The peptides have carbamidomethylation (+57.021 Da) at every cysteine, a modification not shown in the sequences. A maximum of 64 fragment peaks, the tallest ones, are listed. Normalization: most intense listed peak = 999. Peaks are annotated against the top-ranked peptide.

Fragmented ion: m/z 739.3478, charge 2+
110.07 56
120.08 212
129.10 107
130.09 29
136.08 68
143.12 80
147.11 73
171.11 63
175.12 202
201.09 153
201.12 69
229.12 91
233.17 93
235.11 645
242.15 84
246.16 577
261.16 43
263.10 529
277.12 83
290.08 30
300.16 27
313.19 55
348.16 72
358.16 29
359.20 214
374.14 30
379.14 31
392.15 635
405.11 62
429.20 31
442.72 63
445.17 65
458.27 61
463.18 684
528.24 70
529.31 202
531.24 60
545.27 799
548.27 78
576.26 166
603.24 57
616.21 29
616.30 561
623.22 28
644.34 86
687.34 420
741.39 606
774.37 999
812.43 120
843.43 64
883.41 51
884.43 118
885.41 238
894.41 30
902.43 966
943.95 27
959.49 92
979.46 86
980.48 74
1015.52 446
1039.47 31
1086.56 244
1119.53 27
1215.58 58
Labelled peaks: y1 175.12; y2 246.16; y7 687.34; y8 774.37; y9 902.43; y10 1015.52; y11 1086.56; b2 263.10; b3 392.15; b4 463.18; b5 576.26; y9-H2O 884.43; y9-NH3 885.41; y9-H2O(2+) 442.72; b3-H2O 374.14; b4-H2O 445.17; a2 235.11; a5 548.27; internal EA 201.09; internal LQ 242.15; internal FE 277.12; internal ALQ 313.19; internal FEA 348.16; imm(F) 120.08
ID: DFEALQSSAPADAR [fairly confident]
Modifications: none
Chemical formula: C62H96N18O24
Explained intensity: 64%
Bond coverage: 8 of 13
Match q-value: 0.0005
Precursor neutral mass: 1476.681 Da
Stretches of unproven order: D1-F2, S8-D12
Likely also present: LDECFAPNAVPSR/2 at m/z 738.35, with b2 229.12; b3 358.16; y3 359.20; y4 458.27; y5 529.31

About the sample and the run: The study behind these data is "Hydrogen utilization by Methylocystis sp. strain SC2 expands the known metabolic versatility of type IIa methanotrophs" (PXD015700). The sample was prepared from Methylocystis hydrogenophila. Enzymatic digestion was performed using trypsin. Run on Q Exactive.